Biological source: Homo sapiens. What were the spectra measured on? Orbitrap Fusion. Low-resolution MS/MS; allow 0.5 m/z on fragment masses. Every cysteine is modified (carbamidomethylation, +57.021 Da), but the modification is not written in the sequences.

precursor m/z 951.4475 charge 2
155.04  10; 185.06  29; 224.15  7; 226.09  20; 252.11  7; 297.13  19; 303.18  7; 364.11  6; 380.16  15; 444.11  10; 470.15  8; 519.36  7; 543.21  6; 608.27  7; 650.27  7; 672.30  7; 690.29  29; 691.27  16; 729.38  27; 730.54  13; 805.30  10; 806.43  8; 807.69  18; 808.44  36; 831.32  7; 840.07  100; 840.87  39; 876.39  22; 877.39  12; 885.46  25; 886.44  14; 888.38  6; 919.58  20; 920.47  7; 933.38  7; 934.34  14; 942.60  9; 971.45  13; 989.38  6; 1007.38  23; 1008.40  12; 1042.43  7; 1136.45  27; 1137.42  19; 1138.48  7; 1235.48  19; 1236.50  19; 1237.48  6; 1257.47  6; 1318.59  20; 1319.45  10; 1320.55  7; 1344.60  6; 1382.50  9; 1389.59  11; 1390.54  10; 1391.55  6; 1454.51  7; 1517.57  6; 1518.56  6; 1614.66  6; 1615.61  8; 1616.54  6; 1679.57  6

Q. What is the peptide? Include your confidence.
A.
1. SK(+8)PGAAM(ox)VEMADGYAVDR(+10) 0.99

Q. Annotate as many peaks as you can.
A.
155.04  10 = ?; 185.06  29 = y1+; 224.15  7 = b2+; 226.09  20 = ?; 252.11  7 = ?; 297.13  19 = ?; 303.18  7 = b3-H2O+; 364.11  6 = ?; 380.16  15 = ?; 444.11  10 = ?; 470.15  8 = y4+; 519.36  7 = ?; 543.21  6 = ?; 608.27  7 = ?; 650.27  7 = b7-NH3+; 672.30  7 = y6-H2O+; 690.29  29 = y6+; 691.27  16 = y6+ isotope; 729.38  27 = ?; 730.54  13 = ?; 805.30  10 = y7+; 806.43  8 = ?; 807.69  18 = ?; 808.44  36 = ?; 831.32  7 = ?; 840.07  100 = y16++; 840.87  39 = ?; 876.39  22 = y8+; 877.39  12 = ?; 885.46  25 = ?; 886.44  14 = ?; 888.38  6 = ?; 919.58  20 = ?; 920.47  7 = ?; 933.38  7 = ?; 934.34  14 = ?; 942.60  9 = prec-H2O++; 971.45  13 = ?; 989.38  6 = y9-H2O+; 1007.38  23 = y9+; 1008.40  12 = ?; 1042.43  7 = ?; 1136.45  27 = y10+; 1137.42  19 = y10+ isotope; 1138.48  7 = ?; 1235.48  19 = y11+; 1236.50  19 = y11+ isotope; 1237.48  6 = ?; 1257.47  6 = ?; 1318.59  20 = ?; 1319.45  10 = ?; 1320.55  7 = ?; 1344.60  6 = ?; 1382.50  9 = y12+; 1389.59  11 = ?; 1390.54  10 = ?; 1391.55  6 = ?; 1454.51  7 = ?; 1517.57  6 = ?; 1518.56  6 = ?; 1614.66  6 = ?; 1615.61  8 = ?; 1616.54  6 = ?; 1679.57  6 = ?

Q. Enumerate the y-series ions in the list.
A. y1, y4, y6, y7, y8, y9, y10, y11, y12 and y16.